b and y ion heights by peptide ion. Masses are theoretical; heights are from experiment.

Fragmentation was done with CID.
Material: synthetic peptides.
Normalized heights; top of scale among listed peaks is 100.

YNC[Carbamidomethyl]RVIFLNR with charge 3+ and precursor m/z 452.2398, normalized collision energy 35
175.119 ... 1 y1
275.161 ... 10 y4²⁺
278.114 ... 10 b2
289.162 ... 12 y2
297.626 ... 3 b4²⁺
331.703 ... 4 y5²⁺
347.160 ... 15 b5²⁺
381.237 ... 21 y6²⁺
402.246 ... 26 y3
403.703 ... 40 b6²⁺
438.144 ... 3 b3
459.288 ... 4 y7²⁺
477.237 ... 12 b7²⁺
533.779 ... 3 b8²⁺
539.303 ... 81 y8²⁺
549.314 ... 100 y4
590.800 ... 1 b9²⁺
594.245 ... 3 b4
596.324 ... 43 y9²⁺
662.398 ... 17 y5
693.314 ... 14 b5
761.467 ... 1 y6
806.398 ... 8 b6
953.466 ... 1 b7

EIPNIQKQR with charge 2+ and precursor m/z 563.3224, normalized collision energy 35
175.119 ... 1 y1
243.134 ... 1 b2
280.169 ... 1 y4²⁺
303.178 ... 2 y2
336.711 ... 1 y5²⁺
340.187 ... 1 b3
393.733 ... 1 y6²⁺
412.237 ... 1 b7²⁺
431.272 ... 2 y3
442.259 ... 100 y7²⁺
454.230 ... 1 b4
476.267 ... 1 b8²⁺
498.801 ... 9 y8²⁺
559.331 ... 1 y4
567.314 ... 1 b5
672.415 ... 2 y5
695.372 ... 1 b6
786.458 ... 1 y6
823.467 ... 1 b7
883.511 ... 12 y7
951.526 ... 1 b8

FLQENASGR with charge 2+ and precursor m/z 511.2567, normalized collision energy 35
175.119 ... 2 y1
232.140 ... 11 y2
252.630 ... 1 y5²⁺
261.160 ... 29 b2
317.151 ... 1 y6²⁺
319.172 ... 30 y3
381.180 ... 54 y7²⁺
389.218 ... 18 b3
390.210 ... 19 y4
437.723 ... 13 y8²⁺
504.252 ... 28 y5
518.261 ... 3 b4
632.304 ... 5 b5
633.295 ... 66 y6
703.341 ... 7 b6
761.354 ... 100 y7
790.373 ... 3 b7
847.394 ... 1 b8
874.438 ... 3 y8

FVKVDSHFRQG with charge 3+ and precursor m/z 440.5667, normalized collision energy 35
188.123 ... 1 b3²⁺
204.098 ... 31 y2
247.144 ... 12 b2
254.137 ... 1 y4²⁺
295.171 ... 3 b5²⁺
322.667 ... 14 y5²⁺
338.687 ... 2 b6²⁺
360.199 ... 8 y3
366.183 ... 21 y6²⁺
407.216 ... 13 b7²⁺
423.696 ... 28 y7²⁺
473.230 ... 24 y8²⁺
474.307 ... 7 b4
507.267 ... 36 y4
537.278 ... 100 y9²⁺
558.801 ... 4 b9²⁺
586.812 ... 27 y10²⁺
589.334 ... 11 b5
622.830 ... 4 b10²⁺
644.326 ... 3 y5
676.366 ... 78 b6
731.358 ... 4 y6
813.425 ... 1 b7
846.385 ... 2 y7
945.454 ... 2 y8
960.494 ... 1 b8

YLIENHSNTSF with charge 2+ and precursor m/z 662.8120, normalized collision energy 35
253.118 ... 35 y2
277.155 ... 16 b2
354.166 ... 6 y3
390.239 ... 4 b3
403.675 ... 4 y7²⁺
429.211 ... 2 b7²⁺
468.196 ... 4 y8²⁺
468.209 ... 4 y4
486.233 ... 2 b8²⁺
519.281 ... 10 b4
524.738 ... 15 y9²⁺
536.757 ... 20 b9²⁺
555.241 ... 5 y5
580.273 ... 100 b10²⁺
581.280 ... 9 y10²⁺
633.324 ... 7 b5
692.300 ... 2 y6
770.383 ... 3 b6
806.343 ... 5 y7
857.415 ... 13 b7
935.385 ... 9 y8
971.458 ... 8 b8
1048.469 ... 11 y9
1072.506 ... 42 b9
1159.538 ... 27 b10
1161.553 ... 1 y10

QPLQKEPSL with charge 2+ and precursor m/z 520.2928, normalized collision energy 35
219.134 ... 10 y2
226.119 ... 8 b2
287.166 ... 1 y5²⁺
298.182 ... 6 b5²⁺
316.187 ... 79 y3
339.203 ... 17 b3
351.195 ... 12 y6²⁺
362.703 ... 1 b6²⁺
407.737 ... 100 y7²⁺
411.229 ... 5 b7²⁺
445.229 ... 44 y4
454.745 ... 66 b8²⁺
456.263 ... 10 y8²⁺
467.261 ... 11 b4
573.324 ... 99 y5
595.356 ... 2 b5
701.383 ... 34 y6
724.399 ... 3 b6
814.467 ... 11 y7
821.452 ... 2 b7
908.484 ... 3 b8
911.520 ... 1 y8

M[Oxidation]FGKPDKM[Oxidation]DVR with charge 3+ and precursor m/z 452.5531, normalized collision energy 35
175.119 ... 3 y1
195.111 ... 1 y3²⁺
268.628 ... 4 y4²⁺
274.187 ... 84 y2
289.144 ... 1 b5²⁺
295.111 ... 6 b2
332.676 ... 9 y5²⁺
346.657 ... 1 b6²⁺
352.133 ... 1 b3
389.214 ... 4 y3
390.189 ... 1 y6²⁺
438.716 ... 17 y7²⁺
480.228 ... 1 b4
484.222 ... 1 b8²⁺
502.763 ... 4 y8²⁺
531.274 ... 45 y9²⁺
536.250 ... 5 y4
541.736 ... 100 b9²⁺
577.280 ... 1 b5
591.270 ... 1 b10²⁺
604.808 ... 19 y10²⁺
664.345 ... 2 y5
692.307 ... 4 b6
779.372 ... 1 y6
820.402 ... 2 b7
876.424 ... 1 y7

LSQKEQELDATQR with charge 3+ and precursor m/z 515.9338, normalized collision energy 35
175.119 ... 3 y1
201.123 ... 15 b2
229.142 ... 3 b4²⁺
238.135 ... 1 y4²⁺
295.648 ... 2 y5²⁺
303.178 ... 6 y2
329.182 ... 2 b3
352.190 ... 11 y6²⁺
357.693 ... 5 b6²⁺
404.225 ... 29 y3
416.712 ... 3 y7²⁺
422.214 ... 30 b7²⁺
457.277 ... 6 b4
475.262 ... 40 y4
478.756 ... 88 b8²⁺
536.269 ... 48 b9²⁺
545.262 ... 3 y9²⁺
571.788 ... 10 b10²⁺
586.320 ... 4 b5
590.289 ... 100 y5
609.310 ... 22 y10²⁺
622.312 ... 6 b11²⁺
673.339 ... 91 y11²⁺
686.341 ... 5 b12²⁺
703.373 ... 21 y6
714.378 ... 6 b6
716.855 ... 79 y12²⁺
832.416 ... 5 y7
843.421 ... 23 b7
956.505 ... 4 b8
1071.532 ... 1 b9
1089.517 ... 1 y9

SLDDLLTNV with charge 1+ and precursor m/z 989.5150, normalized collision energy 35
316.150 ... 5 b3
333.177 ... 2 y3
431.177 ... 8 b4
446.261 ... 12 y4
544.261 ... 23 b5
559.345 ... 3 y5
657.345 ... 98 b6
674.372 ... 6 y6
758.393 ... 89 b7
789.399 ... 10 y7
872.436 ... 100 b8

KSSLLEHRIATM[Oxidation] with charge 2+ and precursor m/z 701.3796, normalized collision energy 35
216.134 ... 2 b2
267.101 ... 14 y2
303.166 ... 2 b3
338.138 ... 7 y3
372.695 ... 2 y6²⁺
398.222 ... 5 b7²⁺
416.250 ... 8 b4
437.216 ... 2 y7²⁺
451.222 ... 6 y4
476.272 ... 10 b8²⁺
493.758 ... 8 y8²⁺
529.334 ... 17 b5
532.814 ... 12 b9²⁺
550.300 ... 7 y9²⁺
568.333 ... 40 b10²⁺
593.816 ... 21 y10²⁺
607.323 ... 37 y5
618.857 ... 62 b11²⁺
637.332 ... 66 y11²⁺
658.377 ... 40 b6
744.382 ... 100 y6
795.436 ... 30 b7
873.425 ... 83 y7
951.537 ... 21 b8
986.509 ... 47 y8
1064.621 ... 20 b9
1099.593 ... 12 y9
1135.658 ... 22 b10
1186.625 ... 15 y10
1236.706 ... 5 b11
1273.657 ... 13 y11

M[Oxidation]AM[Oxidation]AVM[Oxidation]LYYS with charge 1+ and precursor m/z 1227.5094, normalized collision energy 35
366.115 ... 1 b3
432.177 ... 1 y3
437.152 ... 1 b4
536.221 ... 6 b5
545.261 ... 1 y4
683.256 ... 7 b6
692.296 ... 4 y5
791.364 ... 2 y6
796.340 ... 22 b7
862.401 ... 2 y7
959.404 ... 80 b8
1009.437 ... 5 y8
1080.474 ... 1 y9
1122.467 ... 100 b9

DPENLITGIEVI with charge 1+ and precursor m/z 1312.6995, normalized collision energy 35
456.173 ... 1 b4
473.297 ... 1 y4
530.318 ... 1 y5
569.257 ... 4 b5
631.366 ... 3 y6
682.341 ... 14 b6
744.450 ... 2 y7
783.388 ... 9 b7
840.410 ... 11 b8
857.534 ... 1 y8
953.494 ... 56 b9
971.577 ... 1 y9
1082.536 ... 41 b10
1100.620 ... 1 y10
1181.605 ... 100 b11
1197.672 ... 1 y11

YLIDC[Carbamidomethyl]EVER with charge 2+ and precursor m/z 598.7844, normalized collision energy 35
175.119 ... 1 y1
277.155 ... 39 b2
304.162 ... 4 y2
346.655 ... 1 y5²⁺
390.239 ... 7 b3
403.230 ... 4 y3
404.169 ... 1 y6²⁺
460.711 ... 16 y7²⁺
505.266 ... 8 b4
517.253 ... 3 y8²⁺
532.273 ... 4 y4
665.296 ... 1 b5
692.303 ... 18 y5
794.339 ... 2 b6
807.330 ... 61 y6
893.407 ... 3 b7
920.414 ... 100 y7
1022.450 ... 4 b8
1033.498 ... 3 y8